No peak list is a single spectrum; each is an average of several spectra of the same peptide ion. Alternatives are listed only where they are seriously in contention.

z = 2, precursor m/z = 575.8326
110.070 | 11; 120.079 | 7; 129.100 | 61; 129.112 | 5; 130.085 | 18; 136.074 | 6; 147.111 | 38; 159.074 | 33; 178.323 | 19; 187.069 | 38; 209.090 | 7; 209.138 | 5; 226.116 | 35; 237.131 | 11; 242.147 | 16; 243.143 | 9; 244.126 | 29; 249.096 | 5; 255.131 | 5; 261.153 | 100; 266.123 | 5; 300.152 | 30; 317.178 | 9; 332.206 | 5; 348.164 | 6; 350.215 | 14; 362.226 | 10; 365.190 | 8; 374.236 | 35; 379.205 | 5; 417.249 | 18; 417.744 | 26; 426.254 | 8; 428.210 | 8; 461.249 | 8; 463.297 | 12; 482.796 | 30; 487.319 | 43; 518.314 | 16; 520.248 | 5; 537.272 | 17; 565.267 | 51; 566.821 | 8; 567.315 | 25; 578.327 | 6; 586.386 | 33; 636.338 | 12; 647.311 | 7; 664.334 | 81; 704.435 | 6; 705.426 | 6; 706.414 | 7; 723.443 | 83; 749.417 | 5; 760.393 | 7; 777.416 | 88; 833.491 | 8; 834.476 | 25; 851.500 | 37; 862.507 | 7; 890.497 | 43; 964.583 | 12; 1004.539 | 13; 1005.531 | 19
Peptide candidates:
- DALQHVLINK 99%
Mods: none
Residues whose order the peaks leave open: none
Labelled peaks:
imm(H): 110.070
y1-H2O: 129.100
y1-NH3: 130.085
y1: 147.111
a2: 159.074
b2: 187.069
internal HV-CO: 209.138
internal HV: 237.131
internal LQ: 242.147
y2-H2O: 243.143
y2-NH3: 244.126
y2: 261.153
internal QH: 266.123
b3: 300.152
internal HVL: 350.215
y6(2+): 362.226
internal QHV: 365.190
y3: 374.236
internal LQH: 379.205
y7-NH3(2+): 417.744
y7(2+): 426.254
b4: 428.210
internal HVLI: 463.297
y8(2+): 482.796
y4: 487.319
y9(2+): 518.314
a5: 537.272
b5: 565.267
prec-H2O(2+): 566.821
prec-NH3(2+): 567.315
y5: 586.386
a6: 636.338
b6-NH3: 647.311
b6: 664.334
y6-NH3: 706.414
y6: 723.443
a7: 749.417
b7-NH3: 760.393
b7: 777.416
y7-NH3: 834.476
y7: 851.500
a8: 862.507
b8: 890.497
y8: 964.583
b9: 1004.539

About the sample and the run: Species sampled: Escherichia coli. For these spectra the fragmentation method was HCD.